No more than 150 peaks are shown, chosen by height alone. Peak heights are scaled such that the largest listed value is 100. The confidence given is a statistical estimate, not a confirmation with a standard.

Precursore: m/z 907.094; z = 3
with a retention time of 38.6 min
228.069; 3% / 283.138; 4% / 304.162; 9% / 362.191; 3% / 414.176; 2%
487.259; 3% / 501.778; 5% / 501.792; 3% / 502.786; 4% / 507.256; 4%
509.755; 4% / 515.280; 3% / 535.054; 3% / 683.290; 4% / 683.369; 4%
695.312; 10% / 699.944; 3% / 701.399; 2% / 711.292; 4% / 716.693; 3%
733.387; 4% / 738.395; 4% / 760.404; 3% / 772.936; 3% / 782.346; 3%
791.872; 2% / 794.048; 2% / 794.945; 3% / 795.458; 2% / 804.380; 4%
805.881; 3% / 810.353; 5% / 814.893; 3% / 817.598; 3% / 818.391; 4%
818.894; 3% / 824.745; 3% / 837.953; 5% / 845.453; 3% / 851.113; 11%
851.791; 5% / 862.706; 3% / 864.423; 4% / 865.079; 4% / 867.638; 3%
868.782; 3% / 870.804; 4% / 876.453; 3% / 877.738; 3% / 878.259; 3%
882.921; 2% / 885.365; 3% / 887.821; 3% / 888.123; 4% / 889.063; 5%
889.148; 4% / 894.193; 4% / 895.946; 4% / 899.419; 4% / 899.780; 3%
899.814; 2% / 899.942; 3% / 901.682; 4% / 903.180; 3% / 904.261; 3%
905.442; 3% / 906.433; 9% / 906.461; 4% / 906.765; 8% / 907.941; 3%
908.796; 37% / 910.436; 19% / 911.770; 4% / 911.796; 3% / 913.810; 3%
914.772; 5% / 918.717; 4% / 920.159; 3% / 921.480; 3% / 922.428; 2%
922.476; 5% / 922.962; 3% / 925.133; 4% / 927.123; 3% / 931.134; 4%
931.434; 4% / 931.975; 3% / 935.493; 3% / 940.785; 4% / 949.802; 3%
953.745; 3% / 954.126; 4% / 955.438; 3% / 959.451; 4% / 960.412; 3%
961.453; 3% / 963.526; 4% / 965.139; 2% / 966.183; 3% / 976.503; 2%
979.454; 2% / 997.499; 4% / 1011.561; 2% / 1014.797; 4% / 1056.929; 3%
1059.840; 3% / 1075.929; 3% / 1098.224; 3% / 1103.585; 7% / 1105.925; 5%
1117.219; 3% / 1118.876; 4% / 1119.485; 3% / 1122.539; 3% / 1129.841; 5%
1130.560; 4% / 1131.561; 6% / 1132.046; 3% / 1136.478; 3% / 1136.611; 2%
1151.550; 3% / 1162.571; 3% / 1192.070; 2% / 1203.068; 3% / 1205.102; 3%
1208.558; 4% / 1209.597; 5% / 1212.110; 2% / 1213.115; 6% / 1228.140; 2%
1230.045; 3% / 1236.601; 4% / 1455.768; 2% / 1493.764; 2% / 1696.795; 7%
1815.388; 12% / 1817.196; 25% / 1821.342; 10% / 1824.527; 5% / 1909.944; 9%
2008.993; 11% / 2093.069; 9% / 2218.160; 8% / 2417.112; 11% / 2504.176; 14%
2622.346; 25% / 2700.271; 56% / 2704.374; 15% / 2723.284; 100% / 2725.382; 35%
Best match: ESGWGGHVITAYRPDAVIDFEDER, probability 90%
Formula: C120H175N33O40
Monoisotopic mass: 2718.2674 Da
Intensity explained: 8%
Bond coverage: 7 of 23
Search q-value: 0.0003
Organism: Caulobacter vibrioides
Precursor neutral mass: 2718.260 Da
Order not fixed by the main ion series: E1-W4, G5-H7, I9-P14, D15-I18, F20-D22, E23-R24
Assigned peaks:
| m/z | ion |
|---|---|
| 304.162 | y2 |
| 695.312 | y5 |
| 1208.558 | y10 |
| 2008.993 | y17 |
| 1130.560 | y20(2+) |
| 711.292 | b7 |
| 810.353 | b8 |
| 1909.944 | b18 |
| 804.380 | y13-17(2+) |
| 905.442 | b9-18 |
| 683.290 | a7 |

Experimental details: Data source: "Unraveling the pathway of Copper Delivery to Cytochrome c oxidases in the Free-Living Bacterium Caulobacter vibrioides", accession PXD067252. Species of origin: Caulobacter vibrioides NA1000. For digestion, trypsin was used. Mass spectrometer: timsTOF Pro.